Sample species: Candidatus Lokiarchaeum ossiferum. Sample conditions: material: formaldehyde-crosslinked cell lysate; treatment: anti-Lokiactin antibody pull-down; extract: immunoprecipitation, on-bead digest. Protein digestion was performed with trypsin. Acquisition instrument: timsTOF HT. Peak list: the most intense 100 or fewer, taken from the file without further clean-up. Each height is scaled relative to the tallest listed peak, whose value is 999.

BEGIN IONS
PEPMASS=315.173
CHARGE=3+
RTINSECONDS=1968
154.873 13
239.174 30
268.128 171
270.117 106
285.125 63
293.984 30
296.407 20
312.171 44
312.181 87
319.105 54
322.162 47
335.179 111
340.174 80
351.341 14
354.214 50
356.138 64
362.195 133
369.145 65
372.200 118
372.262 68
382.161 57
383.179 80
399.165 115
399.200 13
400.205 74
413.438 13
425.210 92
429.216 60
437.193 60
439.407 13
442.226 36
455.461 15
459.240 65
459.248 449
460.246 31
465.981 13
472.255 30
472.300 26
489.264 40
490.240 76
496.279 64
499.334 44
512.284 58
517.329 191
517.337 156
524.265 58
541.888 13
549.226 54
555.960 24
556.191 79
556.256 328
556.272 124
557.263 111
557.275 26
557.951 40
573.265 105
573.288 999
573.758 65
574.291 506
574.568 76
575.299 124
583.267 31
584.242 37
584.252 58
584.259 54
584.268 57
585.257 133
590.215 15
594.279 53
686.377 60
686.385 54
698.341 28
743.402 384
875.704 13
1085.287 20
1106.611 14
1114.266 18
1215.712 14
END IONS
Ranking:
1) SLGLNFHR | highly likely, 95%
PTMs: none
Elemental formula: C42H66N14O11
Theoretical neutral mass: 942.5035 Da
Matched intensity: 47%
Backbone bonds with an ion: 5 of 7
Protein: H(2):CoB-CoM heterodisulfide,ferredoxin reductase subunit B (NEF87_001640, A0ABY6HPB2)
Taxon: Candidatus Lokiarchaeum
Observed mass: 942.497 Da
Explained peaks: 312.181: y2, 335.179: y5-NH3²⁺, 372.200: y6²⁺, 442.226: y3-NH3, 459.248: y3, 556.256: y4-NH3, 557.263: y4-NH3 M+1, 573.288: y4, 574.291: y4 M+1, 575.299: y4 M+2, 686.377: y5, 743.402: y6